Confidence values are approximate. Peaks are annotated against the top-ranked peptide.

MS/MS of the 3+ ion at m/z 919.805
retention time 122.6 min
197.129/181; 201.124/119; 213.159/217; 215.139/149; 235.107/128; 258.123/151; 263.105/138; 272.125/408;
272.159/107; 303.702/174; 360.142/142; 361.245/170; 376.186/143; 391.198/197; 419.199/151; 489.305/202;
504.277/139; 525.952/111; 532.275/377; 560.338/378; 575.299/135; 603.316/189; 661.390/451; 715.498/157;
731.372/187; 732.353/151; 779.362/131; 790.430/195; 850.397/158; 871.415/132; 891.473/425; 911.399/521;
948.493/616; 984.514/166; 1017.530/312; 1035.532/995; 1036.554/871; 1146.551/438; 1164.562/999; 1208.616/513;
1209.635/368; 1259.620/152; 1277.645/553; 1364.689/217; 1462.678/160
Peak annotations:
- y3, 361.245
- y4, 489.305
- y5, 560.338
- y6, 661.390
- y7, 790.430
- y8, 891.473
- y9, 948.493
- y10, 1035.532
- y11, 1164.562
- y12, 1277.645
- b3, 272.125
- b4, 419.199
- b5, 532.275
- b6, 603.316
- b7, 731.372
- y5-NH3²⁺, 272.159
- y10-H2O, 1017.530
- y11-H2O, 1146.551
- b9-H2O, 871.415
- b10-H2O, 984.514
- a4, 391.198
- internal TL-H2O, 197.129
- internal VI, 213.159
- internal TL, 215.139
- internal DFL, 376.186
Proposed sequence: GVDFLAQGTLYTDVIESGTETAQTIK 90%
Elemental formula: C121H193N29O44
Cleavages seen: 15 of 25
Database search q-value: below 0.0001
Order not fixed by the main ion series: G1-D3, G8-V14, T24-K26

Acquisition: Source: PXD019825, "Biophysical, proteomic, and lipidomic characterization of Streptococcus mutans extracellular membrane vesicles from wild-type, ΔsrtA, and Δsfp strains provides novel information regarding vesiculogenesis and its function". The sample was prepared from Streptococcus mutans serotype C. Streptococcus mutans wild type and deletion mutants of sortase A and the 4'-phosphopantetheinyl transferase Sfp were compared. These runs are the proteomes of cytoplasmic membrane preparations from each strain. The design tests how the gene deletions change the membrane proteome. Sample details: material: cytoplasmic membrane; medium: Terleckyj defined medium; genotype: srtA deletion. Enzyme: trypsin. The peptides were measured on Q Exactive HF.